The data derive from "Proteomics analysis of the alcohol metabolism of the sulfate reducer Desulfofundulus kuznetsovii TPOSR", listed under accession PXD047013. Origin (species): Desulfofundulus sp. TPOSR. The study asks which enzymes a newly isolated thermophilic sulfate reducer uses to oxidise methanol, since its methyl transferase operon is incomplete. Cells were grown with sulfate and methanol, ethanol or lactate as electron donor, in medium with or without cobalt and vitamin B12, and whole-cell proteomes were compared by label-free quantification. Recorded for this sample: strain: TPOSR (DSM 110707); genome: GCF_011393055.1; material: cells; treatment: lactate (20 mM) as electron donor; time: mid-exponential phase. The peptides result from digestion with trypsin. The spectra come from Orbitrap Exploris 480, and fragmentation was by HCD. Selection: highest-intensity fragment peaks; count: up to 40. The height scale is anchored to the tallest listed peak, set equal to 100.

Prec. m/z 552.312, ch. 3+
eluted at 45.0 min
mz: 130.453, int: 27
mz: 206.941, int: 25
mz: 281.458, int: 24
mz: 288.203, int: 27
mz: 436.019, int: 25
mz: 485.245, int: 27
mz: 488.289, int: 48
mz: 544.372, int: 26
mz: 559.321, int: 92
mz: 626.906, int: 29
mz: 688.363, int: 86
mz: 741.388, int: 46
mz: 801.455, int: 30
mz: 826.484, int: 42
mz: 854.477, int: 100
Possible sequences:
1) DADRIIGLLEAAELR | 90%
Mods: none; Molecular formula: C71H123N21O24; Monoisotopic mass: 1653.9050 Da; Intensity explained: 72%; Cleavages seen: 6 of 14; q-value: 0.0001; Protein: Septum site-determining protein MinD (SAMN02745219_01489, A0A1M6FJB3); Protein positions: 151-165; Precursor neutral mass: 1653.914 Da; Stretches of unproven order: D1-G7, A12-E13, L14-R15
Peak assignments:
mz: 130.453, int: 27 ?
mz: 206.941, int: 25 ?
mz: 281.458, int: 24 ?
mz: 288.203, int: 27 y2
mz: 436.019, int: 25 ?
mz: 485.245, int: 27 ?
mz: 488.289, int: 48 y4
mz: 544.372, int: 26 ?
mz: 559.321, int: 92 y5
mz: 626.906, int: 29 ?
mz: 688.363, int: 86 y6
mz: 741.388, int: 46 b7
mz: 801.455, int: 30 y7
mz: 826.484, int: 42 a8
mz: 854.477, int: 100 b8